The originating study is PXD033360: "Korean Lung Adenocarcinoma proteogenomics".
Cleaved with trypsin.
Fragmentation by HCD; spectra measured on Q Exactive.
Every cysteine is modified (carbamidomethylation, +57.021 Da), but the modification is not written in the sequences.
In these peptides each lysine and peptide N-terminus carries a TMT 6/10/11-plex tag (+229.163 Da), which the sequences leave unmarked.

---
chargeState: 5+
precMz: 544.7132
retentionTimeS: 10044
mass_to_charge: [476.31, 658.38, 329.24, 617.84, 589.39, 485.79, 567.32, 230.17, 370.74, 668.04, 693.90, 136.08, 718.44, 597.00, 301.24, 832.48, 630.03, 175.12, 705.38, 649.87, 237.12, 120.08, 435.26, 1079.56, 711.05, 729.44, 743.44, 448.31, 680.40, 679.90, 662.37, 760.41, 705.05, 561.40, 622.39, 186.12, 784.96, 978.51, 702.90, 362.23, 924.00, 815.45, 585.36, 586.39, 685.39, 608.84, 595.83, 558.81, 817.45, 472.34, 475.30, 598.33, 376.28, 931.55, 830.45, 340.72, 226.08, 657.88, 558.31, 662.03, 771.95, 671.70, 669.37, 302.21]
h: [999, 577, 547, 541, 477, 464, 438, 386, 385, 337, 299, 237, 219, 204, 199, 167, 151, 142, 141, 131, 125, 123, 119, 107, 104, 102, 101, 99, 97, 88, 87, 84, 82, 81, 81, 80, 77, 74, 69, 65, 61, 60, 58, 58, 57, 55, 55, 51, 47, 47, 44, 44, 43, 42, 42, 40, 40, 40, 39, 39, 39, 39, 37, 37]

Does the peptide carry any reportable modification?
No.

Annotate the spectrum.
imm(F) at 120.08 | imm(Y) at 136.08 | y1 at 175.12 | whole tag at 230.17 | a1 at 301.24 | y3^2 at 302.21 | b1 at 329.24 | y4-NH3^2 at 362.23 | y4^2 at 370.74 | y5^2 at 435.26 | a2 at 448.31 | b2 at 476.31 | y6^2 at 485.79 | y7-H2O^2 at 558.31 | y7-NH3^2 at 558.81 | a3 at 561.40 | y7^2 at 567.32 | y3-NH3 at 586.39 | b3 at 589.39 | y13^3 at 597.00 | y8-H2O^2 at 608.84 | y8^2 at 617.84 | y14^3 at 630.03 | b9-NH3^2 at 649.87 | b9^2 at 658.38 | y15^3 at 668.04 | b10-NH3^2 at 685.39 | b10^2 at 693.90 | y10^2 at 702.90 | y16^3 at 711.05 | b4 at 718.44 | b11^2 at 743.44 | y11^2 at 760.41 | b12-H2O^2 at 784.96 | b5-NH3 at 815.45 | b5 at 832.48 | b6 at 931.55

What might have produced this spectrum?
VFLENVIRDAVTYTEHAKR
Assignment confidence: 99%

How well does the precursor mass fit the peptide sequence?
A theoretical m/z of 544.7117 puts the error at +2.7 ppm.

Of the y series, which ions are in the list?
y1, y3, y4, y5, y6, y7, y8, y10, y11, y13, y14, y15 and y16.

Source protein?
Histone H4 (H4C1, P62805), residues 61 to 79.

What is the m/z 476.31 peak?
The m/z 476.31 peak is b2, meaning the first 2 residues (VF), charge 1+.